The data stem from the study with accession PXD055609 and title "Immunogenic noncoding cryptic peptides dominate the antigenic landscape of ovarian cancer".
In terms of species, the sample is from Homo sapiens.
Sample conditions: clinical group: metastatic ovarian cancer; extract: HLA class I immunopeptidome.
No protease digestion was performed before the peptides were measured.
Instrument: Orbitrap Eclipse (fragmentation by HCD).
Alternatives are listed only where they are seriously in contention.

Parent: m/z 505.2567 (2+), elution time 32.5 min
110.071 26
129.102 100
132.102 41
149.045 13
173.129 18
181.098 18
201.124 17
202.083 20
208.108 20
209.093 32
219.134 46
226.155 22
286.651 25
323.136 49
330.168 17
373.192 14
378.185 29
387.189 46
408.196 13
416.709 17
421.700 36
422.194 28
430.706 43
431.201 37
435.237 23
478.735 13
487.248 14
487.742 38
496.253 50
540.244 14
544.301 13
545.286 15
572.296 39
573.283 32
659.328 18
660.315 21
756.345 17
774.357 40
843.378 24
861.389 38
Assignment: QPNLHSNSL
Probability: 90%
Modifications: none; Calculated mass: 1008.4989 Da; Explained intensity: 61%; Bond coverage: 2 of 8; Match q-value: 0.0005; Taxon: Homo sapiens; Measured neutral mass: 1008.499 Da; Stretches of unproven order: Q1-N7
Peak annotations: immonium H (110.071), y1 (132.102), y2-18 (201.124), int. SN (202.083), b2-18 (208.108), b2-17 (209.093), y2 (219.134), b5-18(2+) (286.651), b3-17 (323.136), b6-18(2+) (330.168), b7-18(2+) (387.189), b8-18(2+) (430.706), b8-17(2+) (431.201), b4-18 (435.237), parent-18(2+) (496.253), y5-17 (540.244), b5-18 (572.296), b5-17 (573.283), b6-18 (659.328), b6-17 (660.315), b7-17 (774.357), b8-17 (861.389)